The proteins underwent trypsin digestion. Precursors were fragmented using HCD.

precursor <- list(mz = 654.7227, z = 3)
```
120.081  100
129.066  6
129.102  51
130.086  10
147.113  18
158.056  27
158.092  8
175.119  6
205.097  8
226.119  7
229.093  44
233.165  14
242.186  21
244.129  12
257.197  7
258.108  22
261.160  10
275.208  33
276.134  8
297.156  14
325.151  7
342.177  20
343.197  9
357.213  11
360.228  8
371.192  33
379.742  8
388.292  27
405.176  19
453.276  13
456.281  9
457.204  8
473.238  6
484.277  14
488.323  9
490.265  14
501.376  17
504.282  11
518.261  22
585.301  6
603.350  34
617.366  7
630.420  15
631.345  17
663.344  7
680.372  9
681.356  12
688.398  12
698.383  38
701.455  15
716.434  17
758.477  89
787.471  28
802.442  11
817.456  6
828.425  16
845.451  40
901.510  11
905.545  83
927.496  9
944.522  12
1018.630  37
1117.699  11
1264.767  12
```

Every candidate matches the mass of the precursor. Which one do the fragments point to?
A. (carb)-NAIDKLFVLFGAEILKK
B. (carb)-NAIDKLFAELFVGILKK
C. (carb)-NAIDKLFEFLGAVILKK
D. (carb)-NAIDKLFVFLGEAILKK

It is A, (carb)-NAIDKLFVLFGAEILKK.

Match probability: 99%
Peak assignments:
147.113: y1
275.208: y2
388.292: y3
501.376: y4
630.420: y5
701.455: y6
758.477: y7
379.742: y7(2+)
905.545: y8
453.276: y8(2+)
1018.630: y9
1117.699: y10
1264.767: y11
158.056: b1
229.093: b2
342.177: b3
457.204: b4
585.301: b5
698.383: b6
845.451: b7
944.522: b8
631.345: b11(2+)
129.102: y1-H2O
130.086: y1-NH3
257.197: y2-H2O
325.151: b3-NH3
680.372: b6-H2O
681.356: b6-NH3
828.425: b7-NH3
927.496: b8-NH3
817.456: a7
129.066: int(GA)
205.097: int(FG)
233.165: int(LF-CO)
242.186: int(KL)
244.129: int(DK)
258.108: int(GAE)
261.160: int(LF)
276.134: int(FGA)
357.213: int(IDK)
360.228: int(LFV)
371.192: int(GAEI)
405.176: int(FGAE)
488.323: int(KLFV)
504.282: int(DKLF)
120.081: imm(F)